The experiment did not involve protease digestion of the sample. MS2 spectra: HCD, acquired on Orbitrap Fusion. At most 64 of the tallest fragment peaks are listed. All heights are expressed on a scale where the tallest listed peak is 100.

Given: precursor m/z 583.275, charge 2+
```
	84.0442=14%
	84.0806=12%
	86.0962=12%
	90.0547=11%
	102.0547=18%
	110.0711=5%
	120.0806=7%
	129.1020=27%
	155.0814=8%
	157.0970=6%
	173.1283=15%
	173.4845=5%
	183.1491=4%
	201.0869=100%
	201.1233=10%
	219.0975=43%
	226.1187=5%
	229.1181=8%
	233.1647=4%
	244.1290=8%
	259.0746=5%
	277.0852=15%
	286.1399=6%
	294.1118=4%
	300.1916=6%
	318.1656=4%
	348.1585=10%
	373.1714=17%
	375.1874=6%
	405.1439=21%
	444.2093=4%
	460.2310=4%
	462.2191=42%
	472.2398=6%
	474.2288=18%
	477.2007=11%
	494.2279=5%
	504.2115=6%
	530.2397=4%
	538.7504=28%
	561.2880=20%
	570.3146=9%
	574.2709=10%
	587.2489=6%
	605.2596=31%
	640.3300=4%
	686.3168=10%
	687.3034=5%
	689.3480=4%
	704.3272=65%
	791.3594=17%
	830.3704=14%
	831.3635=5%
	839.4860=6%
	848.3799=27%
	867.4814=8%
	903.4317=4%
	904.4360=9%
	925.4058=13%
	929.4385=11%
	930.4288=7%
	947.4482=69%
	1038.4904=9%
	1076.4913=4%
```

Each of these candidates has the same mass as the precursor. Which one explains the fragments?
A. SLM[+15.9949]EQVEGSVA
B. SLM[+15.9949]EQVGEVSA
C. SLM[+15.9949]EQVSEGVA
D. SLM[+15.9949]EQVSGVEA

Which one? D, SLM[+15.9949]EQVSGVEA.

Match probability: 99%
Fragment matches: 84.04 [imm. E-H2O], 86.10 [imm. L/I], 90.05 [y1], 102.05 [imm. E], 129.10 [internal GV-CO], 157.10 [internal GV], 173.13 [a2], 201.09 [y2-H2O], 201.12 [b2], 219.10 [y2], 226.12 [internal VSG-H2O], 229.12 [internal VE], 244.13 [internal VSG], 259.07 [internal M[+15.9949]E-H2O], 277.09 [internal M[+15.9949]E], 286.14 [internal GVE], 318.17 [y3], 348.16 [b3], 373.17 [internal SGVE], 375.19 [y4], 405.14 [internal M[+15.9949]EQ], 444.21 [y5-H2O], 462.22 [y5], 477.20 [b4], 504.21 [internal M[+15.9949]EQV], 561.29 [y6], 574.27 [p-H2O²⁺], 587.25 [b5-H2O], 605.26 [b5], 640.33 [b6-CH4SO], 686.32 [b6-H2O], 687.30 [b6-NH3], 689.35 [y7], 704.33 [b6], 791.36 [b7], 830.37 [b8-H2O], 848.38 [b8], 929.44 [b9-H2O], 930.43 [b9-NH3], 947.45 [b9], 1076.49 [b10]